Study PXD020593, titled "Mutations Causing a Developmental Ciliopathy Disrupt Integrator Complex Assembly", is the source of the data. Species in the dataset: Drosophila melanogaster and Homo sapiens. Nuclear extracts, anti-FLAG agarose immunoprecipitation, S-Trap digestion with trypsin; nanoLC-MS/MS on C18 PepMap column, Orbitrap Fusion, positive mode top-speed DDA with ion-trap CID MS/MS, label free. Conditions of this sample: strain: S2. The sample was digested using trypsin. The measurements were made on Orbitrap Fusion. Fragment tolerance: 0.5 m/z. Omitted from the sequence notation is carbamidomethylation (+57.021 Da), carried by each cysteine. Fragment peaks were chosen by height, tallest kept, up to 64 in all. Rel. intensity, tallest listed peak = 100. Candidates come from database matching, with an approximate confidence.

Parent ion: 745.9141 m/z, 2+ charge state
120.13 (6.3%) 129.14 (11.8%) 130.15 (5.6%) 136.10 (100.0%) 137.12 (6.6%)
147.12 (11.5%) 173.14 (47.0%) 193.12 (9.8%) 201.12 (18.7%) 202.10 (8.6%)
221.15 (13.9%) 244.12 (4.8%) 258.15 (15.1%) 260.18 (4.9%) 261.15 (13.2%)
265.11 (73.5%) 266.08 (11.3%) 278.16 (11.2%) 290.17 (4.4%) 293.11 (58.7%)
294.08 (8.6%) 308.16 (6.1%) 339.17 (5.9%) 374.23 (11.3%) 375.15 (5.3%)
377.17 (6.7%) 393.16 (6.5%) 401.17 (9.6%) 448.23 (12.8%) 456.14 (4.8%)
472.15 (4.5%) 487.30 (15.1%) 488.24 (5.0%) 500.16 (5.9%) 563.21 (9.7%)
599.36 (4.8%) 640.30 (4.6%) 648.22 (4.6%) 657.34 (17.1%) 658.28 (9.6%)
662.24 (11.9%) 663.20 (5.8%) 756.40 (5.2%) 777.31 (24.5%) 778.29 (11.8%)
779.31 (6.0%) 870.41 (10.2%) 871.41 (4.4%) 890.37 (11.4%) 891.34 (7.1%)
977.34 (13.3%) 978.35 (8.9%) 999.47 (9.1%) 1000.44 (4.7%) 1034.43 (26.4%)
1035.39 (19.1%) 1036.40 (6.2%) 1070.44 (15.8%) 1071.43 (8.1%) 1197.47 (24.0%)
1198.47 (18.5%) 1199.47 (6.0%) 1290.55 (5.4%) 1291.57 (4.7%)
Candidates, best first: {"SIGYAENVGIILNK": "99%"}
Modified residues: none
Formula: C67H111N17O21
Calculated mass: 1489.8140 Da
Mass error: -0.3 ppm
Explained intensity: 39%
From protein: Protein suppressor of forked (su(f), P25991)
Protein positions: 578-591
Species: Drosophila melanogaster
Neutral mass: 1489.814 Da
Residues whose order the peaks leave open: S1-I2, Y4-A5, G9-I10
Peaks accounted for: 129.14 is y1-H2O+; 136.10 is Y immonium; 147.12 is y1+; 173.14 is a2+; 201.12 is b2+; 244.12 is y2-NH3+; 258.15 is b3+; 261.15 is y2+; 374.23 is y3+; 393.16 is a4+; 487.30 is y4+; 488.24 is y4+ iso1; 640.30 is y6-NH3+; 657.34 is y6+; 658.28 is y6+ iso1; 756.40 is y7+; 870.41 is y8+; 871.41 is y8+ iso1; 999.47 is y9+; 1000.44 is y9+ iso1; 1290.55 is y12+; 1291.57 is y12+ iso1